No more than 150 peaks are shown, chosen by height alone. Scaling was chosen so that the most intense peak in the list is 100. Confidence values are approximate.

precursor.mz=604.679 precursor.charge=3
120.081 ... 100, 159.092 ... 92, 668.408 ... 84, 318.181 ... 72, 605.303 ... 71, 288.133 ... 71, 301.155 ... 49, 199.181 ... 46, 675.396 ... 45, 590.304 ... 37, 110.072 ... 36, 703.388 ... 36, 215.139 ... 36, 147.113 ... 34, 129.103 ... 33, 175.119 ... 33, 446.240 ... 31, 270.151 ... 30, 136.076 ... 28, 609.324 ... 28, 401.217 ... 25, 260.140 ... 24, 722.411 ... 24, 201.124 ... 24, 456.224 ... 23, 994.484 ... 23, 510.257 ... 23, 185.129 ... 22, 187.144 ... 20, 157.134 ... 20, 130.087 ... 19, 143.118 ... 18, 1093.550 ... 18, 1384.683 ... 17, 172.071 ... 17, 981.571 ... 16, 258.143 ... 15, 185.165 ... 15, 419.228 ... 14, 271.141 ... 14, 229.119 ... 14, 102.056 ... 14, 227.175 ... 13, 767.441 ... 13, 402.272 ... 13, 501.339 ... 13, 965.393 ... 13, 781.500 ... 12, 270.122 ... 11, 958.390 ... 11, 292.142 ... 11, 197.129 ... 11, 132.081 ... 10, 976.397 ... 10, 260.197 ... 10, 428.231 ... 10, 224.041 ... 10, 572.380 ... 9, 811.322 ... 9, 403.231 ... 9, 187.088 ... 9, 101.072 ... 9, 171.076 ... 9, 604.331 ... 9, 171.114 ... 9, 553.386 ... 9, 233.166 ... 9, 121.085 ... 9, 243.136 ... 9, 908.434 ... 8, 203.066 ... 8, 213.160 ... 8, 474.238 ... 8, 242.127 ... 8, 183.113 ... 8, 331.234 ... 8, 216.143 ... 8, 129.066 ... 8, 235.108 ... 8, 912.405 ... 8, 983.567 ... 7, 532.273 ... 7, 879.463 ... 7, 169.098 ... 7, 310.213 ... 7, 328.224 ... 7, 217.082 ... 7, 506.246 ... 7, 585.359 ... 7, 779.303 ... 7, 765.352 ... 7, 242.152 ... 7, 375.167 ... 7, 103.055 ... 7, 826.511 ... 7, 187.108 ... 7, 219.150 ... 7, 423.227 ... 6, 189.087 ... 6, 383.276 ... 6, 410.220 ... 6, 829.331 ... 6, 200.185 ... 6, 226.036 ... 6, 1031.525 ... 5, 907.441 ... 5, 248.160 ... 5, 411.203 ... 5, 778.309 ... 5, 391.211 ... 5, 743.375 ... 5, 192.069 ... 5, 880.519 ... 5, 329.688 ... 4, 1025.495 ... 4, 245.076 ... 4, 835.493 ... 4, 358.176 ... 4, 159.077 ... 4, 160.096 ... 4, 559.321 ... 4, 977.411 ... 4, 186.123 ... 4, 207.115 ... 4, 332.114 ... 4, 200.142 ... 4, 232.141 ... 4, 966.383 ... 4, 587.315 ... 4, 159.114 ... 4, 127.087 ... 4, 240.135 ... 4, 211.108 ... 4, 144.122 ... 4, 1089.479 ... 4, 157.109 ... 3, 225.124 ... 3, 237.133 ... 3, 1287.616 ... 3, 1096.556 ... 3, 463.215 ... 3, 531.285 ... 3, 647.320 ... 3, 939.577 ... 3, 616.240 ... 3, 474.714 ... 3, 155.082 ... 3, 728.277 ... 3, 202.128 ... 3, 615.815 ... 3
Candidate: RIIGIDISDEQAVAALK
Match confidence: 90%
Could also be: none
Modifications: none
Intensity explained: 14%
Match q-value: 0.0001
Source protein: Prephenate dehydrogenase (tyrA, P20692)
Location: 32-48
Observed mass: 1811.015 Da
Explained peaks: 101.072 [imm(Q)] | 102.056 [imm(E)] | 127.087 [b2-NH3 2+] | 129.103 [y1-H2O] | 130.087 [y1-NH3] | 147.113 [y1] | 260.197 [y2] | 331.234 [y3] | 383.276 [b3] | 402.272 [y4] | 501.339 [y5] | 553.386 [b5] | 572.380 [y6] | 668.408 [b6] | 781.500 [b7] | 983.567 [b9] | 1031.525 [y10]

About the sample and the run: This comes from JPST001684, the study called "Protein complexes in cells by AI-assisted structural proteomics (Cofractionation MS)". The biological material was derived from Bacillus subtilis subsp. subtilis str. 168. Sample details: strain: 168. Enzymatic digestion was performed using trypsin. Acquired on Q Exactive.